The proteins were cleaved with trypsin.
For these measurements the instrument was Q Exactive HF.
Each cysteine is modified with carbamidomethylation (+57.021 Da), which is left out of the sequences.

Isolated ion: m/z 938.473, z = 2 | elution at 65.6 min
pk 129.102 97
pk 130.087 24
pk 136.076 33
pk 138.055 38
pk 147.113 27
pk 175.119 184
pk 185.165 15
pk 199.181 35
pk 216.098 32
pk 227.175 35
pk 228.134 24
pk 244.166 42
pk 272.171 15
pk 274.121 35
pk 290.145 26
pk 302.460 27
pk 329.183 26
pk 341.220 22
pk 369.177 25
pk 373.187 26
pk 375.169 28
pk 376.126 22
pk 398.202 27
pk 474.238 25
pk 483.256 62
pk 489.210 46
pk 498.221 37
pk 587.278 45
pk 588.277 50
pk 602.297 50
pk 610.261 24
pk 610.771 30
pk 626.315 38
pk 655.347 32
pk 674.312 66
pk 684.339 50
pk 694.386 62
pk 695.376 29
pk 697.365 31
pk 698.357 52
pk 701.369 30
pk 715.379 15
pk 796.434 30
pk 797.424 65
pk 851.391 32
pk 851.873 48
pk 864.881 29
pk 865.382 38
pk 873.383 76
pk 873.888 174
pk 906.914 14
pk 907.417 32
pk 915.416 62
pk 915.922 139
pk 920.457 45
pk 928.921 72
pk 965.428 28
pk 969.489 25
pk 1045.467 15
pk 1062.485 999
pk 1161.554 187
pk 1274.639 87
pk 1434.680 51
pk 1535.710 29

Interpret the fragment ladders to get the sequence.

Converting the precursor at m/z 938.473 (2+) to neutral mass gives 1874.931 Da.

From a start of water plus a proton (19.018), the y ions read from the C-terminal end:
y1 175.119: +156.101 = R
y2 290.145: +115.026 = D
y 587.278: +297.133 = an unread stretch
y 674.312: +87.034 = S
y 965.428: +291.116 = a mass that would fit Q + Y
y 1062.485: +97.057 = P
y 1161.554: +99.069 = V
y 1274.639: +113.085 = L/I
y 1434.680: +160.041 = C(+57.02)
y 1535.710: +101.030 = T
Gap from the last y ion to MH+: 340.23 = an unread stretch

The b series is read from the N-terminus and starts from a proton (1.007):
b2 227.175: +226.168 = perhaps L/I + L/I
b3 341.220: +114.045 = N
b5 602.297: +261.077 = a mass that would fit C(+57.02) + T, or M(+15.99) + N
b6 715.379: +113.082 = L/I

Together the steps give [226.168 Da]NTCLVP[291.116 Da]S[297.133 Da]DR, with each open stretch written as its mass. L is written for L/I.

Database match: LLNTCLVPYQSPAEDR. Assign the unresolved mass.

The gap of 226.168 is LL, calculated 226.168.
The gap of 291.116 is YQ, calculated 291.122.
The gap of 297.133 is PAE, calculated 297.132.
Whole peptide: calculated 1874.920 Da, measured 1874.931.

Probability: 90%
Fragment assignments: 136.076 Y immonium | 175.119 y1 | 199.181 a2 | 216.098 int NT | 227.175 b2 | 228.134 int LN | 274.121 int CL | 290.145 y2 | 329.183 int LNT | 341.220 b3 | 373.187 int CLV | 375.169 int TCL | 376.126 int NTC | 474.238 int TCLV | 489.210 int LNTC | 587.278 y5 | 602.297 b5 | 674.312 y6 | 697.365 b6-18 | 698.357 b6-17 | 715.379 b6 | 796.434 b7-18 | 797.424 b7-17 | 965.428 y8 | 1045.467 y9-17 | 1062.485 y9 | 1161.554 y10 | 1274.639 y11 | 1434.680 y12 | 1535.710 y13